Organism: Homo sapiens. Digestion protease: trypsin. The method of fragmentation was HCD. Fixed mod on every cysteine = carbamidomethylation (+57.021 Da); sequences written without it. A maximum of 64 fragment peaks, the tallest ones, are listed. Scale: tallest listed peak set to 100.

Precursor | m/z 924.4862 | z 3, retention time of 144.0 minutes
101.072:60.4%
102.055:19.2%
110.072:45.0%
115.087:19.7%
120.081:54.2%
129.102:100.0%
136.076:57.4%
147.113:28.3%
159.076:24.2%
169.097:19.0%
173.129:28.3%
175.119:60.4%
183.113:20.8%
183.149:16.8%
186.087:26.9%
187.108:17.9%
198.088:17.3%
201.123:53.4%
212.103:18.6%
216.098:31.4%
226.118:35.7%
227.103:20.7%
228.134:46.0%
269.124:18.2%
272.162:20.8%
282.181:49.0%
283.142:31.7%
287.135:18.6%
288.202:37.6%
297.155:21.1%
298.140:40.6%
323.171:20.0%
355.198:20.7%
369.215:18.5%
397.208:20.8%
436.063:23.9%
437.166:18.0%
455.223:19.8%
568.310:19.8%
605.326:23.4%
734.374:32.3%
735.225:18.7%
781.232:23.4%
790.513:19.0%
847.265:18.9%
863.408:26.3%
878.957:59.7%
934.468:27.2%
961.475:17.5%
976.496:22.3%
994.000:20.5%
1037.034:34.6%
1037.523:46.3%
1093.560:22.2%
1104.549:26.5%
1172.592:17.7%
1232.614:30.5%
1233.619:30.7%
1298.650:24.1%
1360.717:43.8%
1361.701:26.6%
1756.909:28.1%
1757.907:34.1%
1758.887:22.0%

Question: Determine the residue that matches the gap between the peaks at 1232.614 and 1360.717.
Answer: Delta = 128.103; match: lysine (K) (residue mass 128.095).

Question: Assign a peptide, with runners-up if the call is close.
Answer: LSVQSAISTQPEAVKQQLEETSEIR, probability 0.99

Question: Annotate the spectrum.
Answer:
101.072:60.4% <imm. Q>
102.055:19.2% <imm. E>
110.072:45.0% <unassigned>
115.087:19.7% <unassigned>
120.081:54.2% <unassigned>
129.102:100.0% <unassigned>
136.076:57.4% <unassigned>
147.113:28.3% <unassigned>
159.076:24.2% <unassigned>
169.097:19.0% <unassigned>
173.129:28.3% <a2>
175.119:60.4% <y1>
183.113:20.8% <b2-H2O>
183.149:16.8% <unassigned>
186.087:26.9% <unassigned>
187.108:17.9% <unassigned>
198.088:17.3% <unassigned>
201.123:53.4% <b2>
212.103:18.6% <unassigned>
216.098:31.4% <unassigned>
226.118:35.7% <unassigned>
227.103:20.7% <unassigned>
228.134:46.0% <unassigned>
269.124:18.2% <int QSA-H2O>
272.162:20.8% <int SAI>
282.181:49.0% <b3-H2O>
283.142:31.7% <unassigned>
287.135:18.6% <int QSA>
288.202:37.6% <y2>
297.155:21.1% <unassigned>
298.140:40.6% <int PEA>
323.171:20.0% <unassigned>
355.198:20.7% <unassigned>
369.215:18.5% <unassigned>
397.208:20.8% <int PEAV>
436.063:23.9% <unassigned>
437.166:18.0% <unassigned>
455.223:19.8% <unassigned>
568.310:19.8% <b6-H2O>
605.326:23.4% <y5>
734.374:32.3% <y6>
735.225:18.7% <unassigned>
781.232:23.4% <unassigned>
790.513:19.0% <unassigned>
847.265:18.9% <unassigned>
863.408:26.3% <y7>
878.957:59.7% <y15 2+>
934.468:27.2% <y16-NH3 2+>
961.475:17.5% <unassigned>
976.496:22.3% <y8>
994.000:20.5% <unassigned>
1037.034:34.6% <y18 2+>
1037.523:46.3% <unassigned>
1093.560:22.2% <y19 2+>
1104.549:26.5% <y9>
1172.592:17.7% <y21 2+>
1232.614:30.5% <y10>
1233.619:30.7% <b23-H2O 2+>
1298.650:24.1% <unassigned>
1360.717:43.8% <y11>
1361.701:26.6% <unassigned>
1756.909:28.1% <y15>
1757.907:34.1% <y15 M+1>
1758.887:22.0% <unassigned>